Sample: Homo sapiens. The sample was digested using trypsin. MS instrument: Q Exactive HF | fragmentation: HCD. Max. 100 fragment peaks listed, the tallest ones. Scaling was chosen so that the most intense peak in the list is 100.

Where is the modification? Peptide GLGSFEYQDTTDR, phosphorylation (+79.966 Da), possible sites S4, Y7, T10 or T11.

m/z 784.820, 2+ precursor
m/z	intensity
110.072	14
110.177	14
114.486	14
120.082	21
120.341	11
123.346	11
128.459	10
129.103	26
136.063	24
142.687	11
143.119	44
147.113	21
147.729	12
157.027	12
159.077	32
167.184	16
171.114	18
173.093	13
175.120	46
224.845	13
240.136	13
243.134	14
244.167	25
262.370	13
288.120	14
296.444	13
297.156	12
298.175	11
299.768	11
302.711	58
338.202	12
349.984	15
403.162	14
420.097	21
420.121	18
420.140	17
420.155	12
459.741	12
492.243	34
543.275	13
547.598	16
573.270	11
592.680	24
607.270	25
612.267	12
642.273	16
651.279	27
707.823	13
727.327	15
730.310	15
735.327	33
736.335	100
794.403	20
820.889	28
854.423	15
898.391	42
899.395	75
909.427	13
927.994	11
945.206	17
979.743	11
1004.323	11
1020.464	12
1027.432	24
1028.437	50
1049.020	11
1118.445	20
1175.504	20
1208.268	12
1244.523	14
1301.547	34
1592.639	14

Site = S4; peptide = GLGS[Phospho]FEYQDTTDR. Ion(s) y_7 at 898.391 and y_8 at 1027.432: match for S4, no match for Y7. The fragment evidence, y_4 at 492.243, y_6 at 735.327 and y_7 at 898.391, agrees with S4 but not with T10. The modification must be on S4, not on T11, to fit y_4 at 492.243, y_6 at 735.327 and y_7 at 898.391.

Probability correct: 99%
Fragment matches: 120.082 [immonium F], 143.119 [a_2], 171.114 [b_2], 175.120 [y_1], 297.156 [b_4-H3PO4], 492.243 [y_4], 573.270 [b_6-H3PO4], 607.270 [y_5], 735.327 [y_6], 736.335 [b_7-H3PO4], 898.391 [y_7], 1027.432 [y_8]